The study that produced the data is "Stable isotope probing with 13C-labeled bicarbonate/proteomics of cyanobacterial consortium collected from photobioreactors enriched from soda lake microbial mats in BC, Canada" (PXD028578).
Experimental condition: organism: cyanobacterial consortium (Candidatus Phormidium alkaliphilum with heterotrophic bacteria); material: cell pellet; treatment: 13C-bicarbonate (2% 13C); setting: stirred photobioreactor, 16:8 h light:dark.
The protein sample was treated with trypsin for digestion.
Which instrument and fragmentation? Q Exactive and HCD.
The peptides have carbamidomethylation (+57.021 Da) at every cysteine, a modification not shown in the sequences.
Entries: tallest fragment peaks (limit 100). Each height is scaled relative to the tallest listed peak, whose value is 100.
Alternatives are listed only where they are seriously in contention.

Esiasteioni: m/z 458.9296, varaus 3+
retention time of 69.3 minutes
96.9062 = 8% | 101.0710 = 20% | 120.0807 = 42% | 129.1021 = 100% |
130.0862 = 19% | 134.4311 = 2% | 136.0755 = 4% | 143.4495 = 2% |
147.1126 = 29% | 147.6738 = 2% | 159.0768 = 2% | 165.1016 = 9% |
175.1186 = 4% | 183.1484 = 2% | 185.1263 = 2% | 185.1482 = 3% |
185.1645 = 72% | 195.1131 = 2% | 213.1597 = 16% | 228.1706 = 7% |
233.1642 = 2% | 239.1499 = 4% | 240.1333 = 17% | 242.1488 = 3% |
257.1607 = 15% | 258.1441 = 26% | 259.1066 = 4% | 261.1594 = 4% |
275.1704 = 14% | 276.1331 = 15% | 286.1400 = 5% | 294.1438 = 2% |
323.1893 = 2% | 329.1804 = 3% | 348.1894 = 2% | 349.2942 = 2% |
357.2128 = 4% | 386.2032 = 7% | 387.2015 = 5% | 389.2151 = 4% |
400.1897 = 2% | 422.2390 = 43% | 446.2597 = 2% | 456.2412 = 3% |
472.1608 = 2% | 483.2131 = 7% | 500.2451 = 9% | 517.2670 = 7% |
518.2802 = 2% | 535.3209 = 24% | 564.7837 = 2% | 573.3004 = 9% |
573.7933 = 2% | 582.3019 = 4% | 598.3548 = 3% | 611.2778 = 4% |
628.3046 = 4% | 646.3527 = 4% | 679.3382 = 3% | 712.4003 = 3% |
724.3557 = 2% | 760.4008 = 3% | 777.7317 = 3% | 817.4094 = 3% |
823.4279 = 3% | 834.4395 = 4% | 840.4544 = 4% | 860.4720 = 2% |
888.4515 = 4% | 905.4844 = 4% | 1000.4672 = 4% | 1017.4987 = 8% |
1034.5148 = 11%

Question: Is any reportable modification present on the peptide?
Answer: No, there is none to report.

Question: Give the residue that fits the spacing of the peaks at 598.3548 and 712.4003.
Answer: The two peaks differ by 114.0455; this matches asparagine (N), residue mass 114.0429.

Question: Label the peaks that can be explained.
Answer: y1 +K = 147.1126 | y2 +Q = 275.1704 | y3 +F = 422.2390 | y4 +L = 535.3209 | y6^2+ +NQ = 389.2151 | y7 +G = 834.4395 | y8 +A = 905.4844 | y9 +E = 1034.5148 | b2 +IV = 213.1597 | b6 = 598.3548 | b7 +N = 712.4003 | b8 +Q = 840.4544 | y1-H2O = 129.1021 | y1-NH3 = 130.0862 | y2-H2O = 257.1607 | y2-NH3 = 258.1441 | y5-NH3 = 646.3527 | y6-NH3 = 760.4008 | y7-NH3 = 817.4094 | y8-NH3 = 888.4515 | y9-NH3 = 1017.4987 | y10-NH3^2+ = 573.3004 | b7-NH3^2+ = 348.1894 | b8-NH3 = 823.4279 | a2 = 185.1645 | int. VK = 228.1706 | int. LF-CO = 233.1642 | int. QL = 242.1488 | int. LF = 261.1594 | int. FQ = 276.1331 | int. KEA = 329.1804 | int. VKE = 357.2128 | int. KEAG = 386.2032 | Q immonium = 101.0710 | F immonium = 120.0807

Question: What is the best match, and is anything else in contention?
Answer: IVKEAGNQLFQK
Certainty: very strong

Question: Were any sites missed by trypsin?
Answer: No cut occurred after K3, so the count is 1.

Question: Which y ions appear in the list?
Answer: y1, y2, y3, y4, y6, y7, y8 and y9.

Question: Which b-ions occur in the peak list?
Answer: b2, b6, b7 and b8.